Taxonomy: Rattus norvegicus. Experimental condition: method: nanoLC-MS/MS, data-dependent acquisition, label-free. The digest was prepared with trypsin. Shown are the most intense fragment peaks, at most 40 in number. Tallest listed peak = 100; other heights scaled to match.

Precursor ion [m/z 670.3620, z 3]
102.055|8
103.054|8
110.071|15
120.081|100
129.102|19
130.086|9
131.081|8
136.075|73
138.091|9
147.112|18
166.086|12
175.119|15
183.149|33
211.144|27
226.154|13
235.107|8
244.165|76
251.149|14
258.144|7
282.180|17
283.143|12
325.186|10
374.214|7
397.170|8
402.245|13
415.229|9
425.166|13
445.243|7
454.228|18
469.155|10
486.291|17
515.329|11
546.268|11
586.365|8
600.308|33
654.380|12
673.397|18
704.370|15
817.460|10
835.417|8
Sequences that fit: {"LHPLNELFPLAYIEDPK": "high, 90%"}
Formula: C96H145N21O26
Bonds covered: 6 of 16
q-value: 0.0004
Fragment assignments:
imm E	102.055
imm H	110.071
imm F	120.081
y1-H2O	129.102
y1-NH3	130.086
imm Y	136.075
y1	147.112
internal-PL-CO	183.149
internal-PL	211.144
y2-H2O	226.154
internal-AY	235.107
y2	244.165
b2	251.149
internal-PLA	282.180
internal-PLN	325.186
internal-PLAY	445.243
internal-PLNE	454.228
b6	704.370
b7	817.460
y7	835.417